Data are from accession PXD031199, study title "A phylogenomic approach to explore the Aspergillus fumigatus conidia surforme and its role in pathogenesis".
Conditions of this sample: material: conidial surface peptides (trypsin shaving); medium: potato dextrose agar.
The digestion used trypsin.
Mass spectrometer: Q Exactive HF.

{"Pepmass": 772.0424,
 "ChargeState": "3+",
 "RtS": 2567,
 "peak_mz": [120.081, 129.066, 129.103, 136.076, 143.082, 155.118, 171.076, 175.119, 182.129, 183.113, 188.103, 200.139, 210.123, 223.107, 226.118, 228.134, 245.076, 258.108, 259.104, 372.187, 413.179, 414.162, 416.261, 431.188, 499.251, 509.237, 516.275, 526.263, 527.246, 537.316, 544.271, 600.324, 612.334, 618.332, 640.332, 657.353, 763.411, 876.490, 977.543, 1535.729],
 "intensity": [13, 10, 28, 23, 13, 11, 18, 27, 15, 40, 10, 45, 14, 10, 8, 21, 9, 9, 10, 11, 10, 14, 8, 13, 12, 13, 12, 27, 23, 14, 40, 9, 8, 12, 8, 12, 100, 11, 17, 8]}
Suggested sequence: QVISTSYGEDEQTIPEKYAR
Confidence: probable
Alternative assignments: -
Formula: C100H156N26O37
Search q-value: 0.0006
Fragment assignments: Y immonium at 136.08, y1 at 175.12, a2 at 200.14, b2-H2O at 210.12, b2 at 228.13, y4 at 537.32, y6 at 763.41, y7 at 876.49, y8 at 977.54, y13 at 1535.73